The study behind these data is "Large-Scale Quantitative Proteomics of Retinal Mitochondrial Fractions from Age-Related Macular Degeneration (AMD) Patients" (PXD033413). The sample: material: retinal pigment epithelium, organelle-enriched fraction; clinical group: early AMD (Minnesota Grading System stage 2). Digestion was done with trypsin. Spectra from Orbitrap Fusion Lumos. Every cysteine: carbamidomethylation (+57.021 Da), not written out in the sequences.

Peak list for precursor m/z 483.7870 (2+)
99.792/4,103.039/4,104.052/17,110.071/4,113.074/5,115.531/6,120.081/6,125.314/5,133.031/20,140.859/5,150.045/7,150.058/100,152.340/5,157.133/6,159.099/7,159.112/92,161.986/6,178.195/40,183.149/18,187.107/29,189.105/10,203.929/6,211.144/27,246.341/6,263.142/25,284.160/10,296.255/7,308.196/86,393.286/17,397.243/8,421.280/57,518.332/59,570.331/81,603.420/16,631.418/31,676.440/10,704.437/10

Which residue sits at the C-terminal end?
Residue: methionine (M).

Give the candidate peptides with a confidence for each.
SVPLPPLIM
Posterior probability: 98%

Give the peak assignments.
104.052 immonium M; 150.058 y1; 159.112 a2; 183.149 int. PL-CO; 187.107 b2; 211.144 int. PL; 263.142 y2; 284.160 b3; 308.196 int. PLP; 397.243 b4; 421.280 int. LPPL; 518.332 int. PLPPL; 570.331 y5; 631.418 int. PLPPLI; 676.440 a7; 704.437 b7